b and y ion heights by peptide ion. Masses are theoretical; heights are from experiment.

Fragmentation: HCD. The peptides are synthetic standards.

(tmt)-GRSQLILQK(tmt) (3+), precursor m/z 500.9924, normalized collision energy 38
	m/z:222.15 y:12 ion:b2 2+
	m/z:252.67 y:4 ion:y2 2+
	m/z:265.67 y:8 ion:b3 2+
	m/z:309.21 y:5 ion:y3 2+
	m/z:329.70 y:24 ion:b4 2+
	m/z:376.28 y:71 ion:y1
	m/z:386.24 y:30 ion:b5 2+
	m/z:442.78 y:48 ion:b6 2+
	m/z:486.33 y:14 ion:y6 2+
	m/z:499.32 y:28 ion:b7 2+
	m/z:504.33 y:94 ion:y2
	m/z:530.32 y:16 ion:b3
	m/z:563.35 y:22 ion:b8 2+
	m/z:617.42 y:100 ion:y3
	m/z:658.38 y:7 ion:b4
	m/z:730.50 y:22 ion:y4
	m/z:771.47 y:13 ion:b5
	m/z:884.55 y:14 ion:b6
	m/z:971.65 y:4 ion:y6
	m/z:997.64 y:10 ion:b7
	m/z:1058.68 y:2 ion:y7
	m/z:1125.69 y:3 ion:b8

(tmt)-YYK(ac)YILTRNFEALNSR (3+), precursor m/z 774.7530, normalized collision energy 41
	m/z:175.12 y:77 ion:y1
	m/z:262.15 y:21 ion:y2
	m/z:363.70 y:24 ion:b3 2+
	m/z:376.19 y:15 ion:y3
	m/z:393.23 y:55 ion:b1
	m/z:489.28 y:12 ion:y4
	m/z:556.30 y:28 ion:b2
	m/z:560.32 y:50 ion:y5
	m/z:686.89 y:6 ion:b8 2+
	m/z:689.36 y:18 ion:y6
	m/z:717.40 y:8 ion:y12 2+
	m/z:726.40 y:100 ion:b3
	m/z:743.92 y:11 ion:b9 2+
	m/z:798.93 y:7 ion:y13 2+
	m/z:836.43 y:20 ion:y7
	m/z:881.97 y:39 ion:b11 2+
	m/z:883.98 y:9 ion:y14 2+
	m/z:889.47 y:75 ion:b4
	m/z:917.49 y:29 ion:b12 2+
	m/z:950.47 y:28 ion:y8
	m/z:965.51 y:12 ion:y15 2+
	m/z:1002.55 y:28 ion:b5
	m/z:1074.57 y:12 ion:b15 2+
	m/z:1115.63 y:10 ion:b6

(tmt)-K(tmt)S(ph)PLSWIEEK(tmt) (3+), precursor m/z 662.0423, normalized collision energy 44
	m/z:294.22 y:54 ion:b1 2+
	m/z:376.28 y:100 ion:y1
	m/z:377.72 y:31 ion:b2 2+
	m/z:482.79 y:9 ion:b4 2+
	m/z:505.32 y:69 ion:y2
	m/z:587.43 y:17 ion:b1
	m/z:634.36 y:97 ion:y3
	m/z:747.45 y:46 ion:y4
	m/z:933.52 y:18 ion:y5
	m/z:1020.56 y:17 ion:y6
	m/z:1133.64 y:3 ion:y7
	m/z:1230.69 y:12 ion:y8

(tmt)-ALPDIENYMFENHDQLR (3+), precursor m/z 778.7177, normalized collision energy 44
	m/z:175.12 y:14 ion:y1
	m/z:288.20 y:4 ion:y2
	m/z:301.21 y:33 ion:b1
	m/z:334.68 y:2 ion:y5 2+
	m/z:391.70 y:1 ion:y6 2+
	m/z:414.29 y:56 ion:b2
	m/z:416.26 y:26 ion:y3
	m/z:529.75 y:1 ion:y8 2+
	m/z:531.29 y:9 ion:y4
	m/z:626.37 y:100 ion:b4
	m/z:668.35 y:7 ion:y5
	m/z:739.46 y:20 ion:b5
	m/z:782.39 y:8 ion:y6
	m/z:868.50 y:16 ion:b6
	m/z:911.43 y:7 ion:y7
	m/z:982.54 y:13 ion:b7
	m/z:1058.50 y:11 ion:y8
	m/z:1145.60 y:1 ion:b8
	m/z:1189.54 y:5 ion:y9
	m/z:1352.61 y:1 ion:y10
	m/z:1466.65 y:1 ion:y11

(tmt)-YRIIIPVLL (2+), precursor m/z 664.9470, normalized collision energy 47
	m/z:132.10 y:13 ion:y1
	m/z:245.19 y:22 ion:y2
	m/z:388.26 y:96 ion:b4 2+
	m/z:393.23 y:22 ion:b1
	m/z:441.31 y:2 ion:y4
	m/z:444.80 y:41 ion:b5 2+
	m/z:493.32 y:100 ion:b6 2+
	m/z:542.86 y:11 ion:b7 2+
	m/z:549.33 y:54 ion:b2
	m/z:662.42 y:33 ion:b3
	m/z:775.50 y:52 ion:b4
	m/z:888.59 y:30 ion:b5
	m/z:985.64 y:7 ion:b6
	m/z:1084.71 y:7 ion:b7

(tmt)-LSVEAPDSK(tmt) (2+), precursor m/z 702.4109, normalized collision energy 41
	m/z:338.20 y:1 ion:y4 2+
	m/z:343.25 y:54 ion:b1
	m/z:376.28 y:19 ion:y1
	m/z:430.29 y:76 ion:b2
	m/z:463.31 y:100 ion:y2
	m/z:529.35 y:33 ion:b3
	m/z:578.33 y:7 ion:y3
	m/z:658.40 y:91 ion:b4
	m/z:675.39 y:70 ion:y4
	m/z:729.43 y:29 ion:b5
	m/z:746.42 y:29 ion:y5
	m/z:826.49 y:1 ion:b6
	m/z:875.47 y:12 ion:y6
	m/z:941.51 y:12 ion:b7
	m/z:974.54 y:5 ion:y7
	m/z:1028.55 y:1 ion:b8
	m/z:1061.57 y:10 ion:y8

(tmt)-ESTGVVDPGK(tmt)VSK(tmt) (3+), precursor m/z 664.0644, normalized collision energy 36
	m/z:359.21 y:5 ion:b1
	m/z:376.28 y:2 ion:y1
	m/z:446.24 y:2 ion:b2
	m/z:460.32 y:1 ion:y4 2+
	m/z:463.31 y:4 ion:y2
	m/z:488.83 y:1 ion:y5 2+
	m/z:537.36 y:100 ion:y6 2+
	m/z:547.29 y:2 ion:b3
	m/z:562.38 y:3 ion:y3
	m/z:594.87 y:2 ion:y7 2+
	m/z:604.31 y:3 ion:b4
	m/z:644.41 y:1 ion:y8 2+
	m/z:703.38 y:6 ion:b5
	m/z:714.91 y:2 ion:b10 2+
	m/z:764.44 y:1 ion:b11 2+
	m/z:802.45 y:4 ion:b6
	m/z:816.49 y:3 ion:y12 2+
	m/z:917.48 y:49 ion:b7
	m/z:1073.71 y:4 ion:y6
	m/z:1188.74 y:1 ion:y7

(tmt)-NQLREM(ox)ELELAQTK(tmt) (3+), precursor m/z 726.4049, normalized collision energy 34
	m/z:344.21 y:8 ion:b1
	m/z:371.23 y:8 ion:b4 2+
	m/z:376.28 y:44 ion:y1
	m/z:435.75 y:6 ion:b5 2+
	m/z:472.27 y:9 ion:b2
	m/z:477.32 y:53 ion:y2
	m/z:509.27 y:4 ion:b6 2+
	m/z:573.79 y:12 ion:b7 2+
	m/z:585.36 y:12 ion:b3
	m/z:605.38 y:51 ion:y3
	m/z:630.33 y:6 ion:b8 2+
	m/z:676.42 y:100 ion:y4
	m/z:694.86 y:44 ion:b9 2+
	m/z:751.40 y:21 ion:b10 2+
	m/z:786.92 y:11 ion:b11 2+
	m/z:789.50 y:31 ion:y5
	m/z:850.95 y:5 ion:b12 2+
	m/z:853.47 y:9 ion:y12 2+
	m/z:918.55 y:15 ion:y6
	m/z:1031.63 y:8 ion:y7

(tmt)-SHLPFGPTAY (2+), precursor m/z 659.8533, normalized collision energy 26
	m/z:182.08 y:2 ion:y1
	m/z:253.12 y:3 ion:y2
	m/z:406.24 y:8 ion:b5 2+
	m/z:434.75 y:27 ion:b6 2+
	m/z:451.22 y:19 ion:y4
	m/z:454.26 y:19 ion:b2
	m/z:483.27 y:7 ion:b7 2+
	m/z:508.24 y:16 ion:y5
	m/z:533.80 y:53 ion:b8 2+
	m/z:567.35 y:100 ion:b3
	m/z:569.32 y:49 ion:b9 2+
	m/z:655.31 y:2 ion:y6
	m/z:664.40 y:4 ion:b4
	m/z:752.36 y:39 ion:y7
	m/z:811.47 y:36 ion:b5
	m/z:865.45 y:3 ion:y8
	m/z:868.49 y:38 ion:b6
	m/z:1066.59 y:1 ion:b8
	m/z:1137.63 y:1 ion:b9

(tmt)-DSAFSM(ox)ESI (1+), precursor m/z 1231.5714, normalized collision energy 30
	m/z:345.20 y:46 ion:b1
	m/z:432.23 y:28 ion:b2
	m/z:495.21 y:2 ion:y4
	m/z:503.27 y:67 ion:b3
	m/z:582.24 y:2 ion:y5
	m/z:650.33 y:100 ion:b4
	m/z:729.31 y:2 ion:y6
	m/z:737.37 y:62 ion:b5
	m/z:884.40 y:21 ion:b6
	m/z:887.38 y:3 ion:y8
	m/z:1013.44 y:40 ion:b7
	m/z:1100.48 y:28 ion:b8